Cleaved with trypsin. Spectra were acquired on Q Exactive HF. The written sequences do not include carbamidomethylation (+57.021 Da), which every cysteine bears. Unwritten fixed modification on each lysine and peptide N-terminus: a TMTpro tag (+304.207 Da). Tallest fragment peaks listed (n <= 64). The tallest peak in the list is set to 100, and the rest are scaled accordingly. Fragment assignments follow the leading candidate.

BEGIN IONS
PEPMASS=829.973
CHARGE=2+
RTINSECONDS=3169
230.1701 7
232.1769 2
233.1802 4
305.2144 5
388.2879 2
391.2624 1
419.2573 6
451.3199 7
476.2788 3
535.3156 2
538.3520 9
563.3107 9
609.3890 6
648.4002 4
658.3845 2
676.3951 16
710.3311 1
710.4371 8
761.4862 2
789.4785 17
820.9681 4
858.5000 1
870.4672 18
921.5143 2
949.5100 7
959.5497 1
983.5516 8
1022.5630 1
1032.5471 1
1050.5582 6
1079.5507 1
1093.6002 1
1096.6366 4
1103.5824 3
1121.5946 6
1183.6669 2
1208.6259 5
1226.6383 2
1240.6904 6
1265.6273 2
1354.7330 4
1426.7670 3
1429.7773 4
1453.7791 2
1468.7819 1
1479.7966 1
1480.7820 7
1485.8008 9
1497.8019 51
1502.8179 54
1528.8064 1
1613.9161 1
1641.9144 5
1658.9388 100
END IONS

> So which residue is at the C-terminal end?
K = lysine.

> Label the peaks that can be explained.
451.3199 -> y1 +K | 538.3520 -> y2 +S | 609.3890 -> y3 +A | 710.4371 -> y4 +T | 870.4672 -> y5 +C | 983.5516 -> y6 +I | 1096.6366 -> y7 +L | 1183.6669 -> y8 +S | 1240.6904 -> y9 +G | 419.2573 -> b1 +N | 476.2788 -> b2 +G | 563.3107 -> b3 +S | 676.3951 -> b4 +L | 789.4785 -> b5 +I | 949.5100 -> b6 +C | 1050.5582 -> b7 +T | 1121.5946 -> b8 +A | 1208.6259 -> b9 +S | 658.3845 -> b4-H2O | 1032.5471 -> b7-H2O | 1103.5824 -> b8-H2O | 391.2624 -> a1 | 535.3156 -> a3 | 648.4002 -> a4 | 761.4862 -> a5 | 921.5143 -> a6 | 1022.5630 -> a7 | 1093.6002 -> a8 | 820.9681 -> p-H2O++ | 1658.9388 -> p | 305.2144 -> intact tag

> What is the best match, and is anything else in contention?
1) NGSLICTASK, probability 99%

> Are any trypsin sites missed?
None were missed.

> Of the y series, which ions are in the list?
y1, y2, y3, y4, y5, y6, y7, y8 and y9.

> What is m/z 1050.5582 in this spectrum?
That's b7 at m/z 1050.5582, in other words the first 7 residues (NGSLICT), charge 1+.

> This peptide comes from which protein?
Coronin (Coro1c, A6J220), residues 185 to 194.